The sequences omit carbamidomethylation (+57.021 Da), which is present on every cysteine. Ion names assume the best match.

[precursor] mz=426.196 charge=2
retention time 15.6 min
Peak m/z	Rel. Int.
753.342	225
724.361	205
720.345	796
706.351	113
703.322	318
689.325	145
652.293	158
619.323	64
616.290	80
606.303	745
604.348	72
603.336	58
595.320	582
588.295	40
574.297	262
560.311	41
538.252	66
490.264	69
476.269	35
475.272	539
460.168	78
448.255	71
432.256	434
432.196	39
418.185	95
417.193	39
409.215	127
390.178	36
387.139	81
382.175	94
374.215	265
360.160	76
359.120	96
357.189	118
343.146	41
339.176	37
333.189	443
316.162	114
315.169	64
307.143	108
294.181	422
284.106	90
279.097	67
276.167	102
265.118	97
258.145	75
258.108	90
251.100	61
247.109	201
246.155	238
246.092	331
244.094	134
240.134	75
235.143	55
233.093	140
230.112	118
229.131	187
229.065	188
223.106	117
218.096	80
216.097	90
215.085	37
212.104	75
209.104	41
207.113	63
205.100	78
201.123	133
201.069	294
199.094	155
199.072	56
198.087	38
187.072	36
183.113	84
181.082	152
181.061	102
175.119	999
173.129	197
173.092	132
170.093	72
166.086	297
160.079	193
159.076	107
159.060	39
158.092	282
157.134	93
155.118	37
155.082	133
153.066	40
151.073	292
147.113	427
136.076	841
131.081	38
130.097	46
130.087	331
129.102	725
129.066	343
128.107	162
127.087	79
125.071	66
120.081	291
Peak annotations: y1 at 175.12, y2 at 246.16, y3 at 374.22, y5 at 606.30, y6 at 720.35, b2 at 246.09, y1-NH3 at 158.09, y2-NH3 at 229.13, y3-NH3 at 357.19, y5-H2O at 588.30, y6-NH3 at 703.32, b2-NH3 at 229.07, b3-H2O at 359.12, b4-H2O at 460.17, a2 at 218.10, precursor-H2O++ at 417.19
Best candidate: MNMTQAR
Match probability: 99%
Mods: none
Formula: C32H58N12O11S2
Theoretical neutral mass: 850.3789 Da
Share of listed intensity explained: 27%
Bonds covered: 5 of 6
Organism: Mus musculus
Observed mass: 850.377 Da

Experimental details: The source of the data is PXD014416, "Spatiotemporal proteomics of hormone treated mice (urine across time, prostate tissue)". Species sampled: Mus musculus. Recorded for this sample: material: prostate; treatment: untreated; time: 8 weeks. The protein sample was treated with trypsin for digestion. Fragmentation was carried out by HCD, with Q Exactive as the instrument.